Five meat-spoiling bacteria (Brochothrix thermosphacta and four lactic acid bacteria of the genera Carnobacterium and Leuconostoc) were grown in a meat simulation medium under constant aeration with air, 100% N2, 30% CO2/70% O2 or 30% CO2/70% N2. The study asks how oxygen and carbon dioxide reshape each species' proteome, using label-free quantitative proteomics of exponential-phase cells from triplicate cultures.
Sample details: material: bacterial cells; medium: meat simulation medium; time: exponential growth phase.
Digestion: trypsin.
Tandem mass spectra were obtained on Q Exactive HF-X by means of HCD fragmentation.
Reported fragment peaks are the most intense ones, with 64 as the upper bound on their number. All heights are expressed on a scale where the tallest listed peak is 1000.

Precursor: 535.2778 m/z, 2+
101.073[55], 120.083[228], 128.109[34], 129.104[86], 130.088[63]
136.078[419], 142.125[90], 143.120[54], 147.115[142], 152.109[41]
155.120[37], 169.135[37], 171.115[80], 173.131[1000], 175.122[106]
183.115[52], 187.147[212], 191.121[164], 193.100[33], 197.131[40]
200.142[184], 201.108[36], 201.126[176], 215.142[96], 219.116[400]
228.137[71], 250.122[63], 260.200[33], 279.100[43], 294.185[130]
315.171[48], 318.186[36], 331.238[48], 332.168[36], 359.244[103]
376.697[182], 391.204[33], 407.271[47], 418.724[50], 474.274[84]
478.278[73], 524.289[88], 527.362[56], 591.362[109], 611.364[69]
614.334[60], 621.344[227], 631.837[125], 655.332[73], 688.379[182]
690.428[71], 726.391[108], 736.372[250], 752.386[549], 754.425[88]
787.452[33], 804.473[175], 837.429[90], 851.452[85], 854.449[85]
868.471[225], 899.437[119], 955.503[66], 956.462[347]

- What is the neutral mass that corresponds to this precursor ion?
  That works out to 1068.541 Da: (m/z − 1.00728) × 2.

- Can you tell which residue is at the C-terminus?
  R (arginine).

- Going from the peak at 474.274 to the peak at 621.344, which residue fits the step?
  The observed gap, 147.070, agrees with the residue mass of phenylalanine (F), 147.068.

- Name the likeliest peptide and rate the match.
  LGYDFDIAR [near certain]

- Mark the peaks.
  {"y1": 175.122, "y3": 359.244, "y4": 474.274, "y5": 621.344, "y6": 736.372, "y7": 899.437, "y8": 956.462, "b2": 171.115, "a2": 143.120, "imm(F)": 120.083, "imm(Y)": 136.078}
Probable second peptide in the scan: SLNYLM[Oxidation]ALK (2+), giving y1 147.115, b2 201.126, y2 260.200, b3 315.171, y3 331.238, y4 478.278, y5 591.362, y6 754.425, y7 868.471